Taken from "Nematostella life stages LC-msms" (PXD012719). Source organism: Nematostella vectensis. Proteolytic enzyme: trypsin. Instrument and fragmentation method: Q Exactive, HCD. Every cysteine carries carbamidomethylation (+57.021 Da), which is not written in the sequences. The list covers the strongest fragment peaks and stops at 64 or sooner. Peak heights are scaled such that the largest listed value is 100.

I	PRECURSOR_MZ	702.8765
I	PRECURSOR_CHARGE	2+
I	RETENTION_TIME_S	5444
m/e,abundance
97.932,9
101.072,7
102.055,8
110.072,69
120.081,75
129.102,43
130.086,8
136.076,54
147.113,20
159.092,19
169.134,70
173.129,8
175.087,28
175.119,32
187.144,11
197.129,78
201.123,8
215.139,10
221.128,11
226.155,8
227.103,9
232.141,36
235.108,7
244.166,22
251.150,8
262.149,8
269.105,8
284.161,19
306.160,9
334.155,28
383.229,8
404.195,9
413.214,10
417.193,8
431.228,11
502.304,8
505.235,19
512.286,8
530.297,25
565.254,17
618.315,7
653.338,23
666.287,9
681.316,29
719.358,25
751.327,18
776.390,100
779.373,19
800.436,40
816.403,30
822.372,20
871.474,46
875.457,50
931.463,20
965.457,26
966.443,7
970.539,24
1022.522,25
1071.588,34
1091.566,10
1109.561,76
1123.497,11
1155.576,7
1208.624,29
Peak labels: 120.081 F immonium, 169.134 a(2)+, 175.119 y(1)+, 187.144 int TI-CO, 197.129 b(2)+, 215.139 int TI, 232.141 y(2)+, 235.108 int SF, 284.161 int PVS, 383.229 b(4)+, 404.195 y(4)+, 431.228 int PVSF, 502.304 a(5)+, 505.235 y(5)+, 512.286 b(5)-H2O+, 530.297 b(5)+, 618.315 y(6)+, 653.338 y(13)++, 719.358 y(7)+, 776.390 y(8)+, 875.457 y(9)+, 1022.522 y(10)+, 1109.561 y(11)+, 1208.624 y(12)+
Best hit: VPVSFVGTITGDGR, confident
PTMs: none; Molecular formula: C62H101N17O20; Theoretical neutral mass: 1403.7409 Da; Protein: Phosphoribosylformylglycinamidine synthase (NEMVEDRAFT_v1g79992, A7RFF5); Species: Nematostella vectensis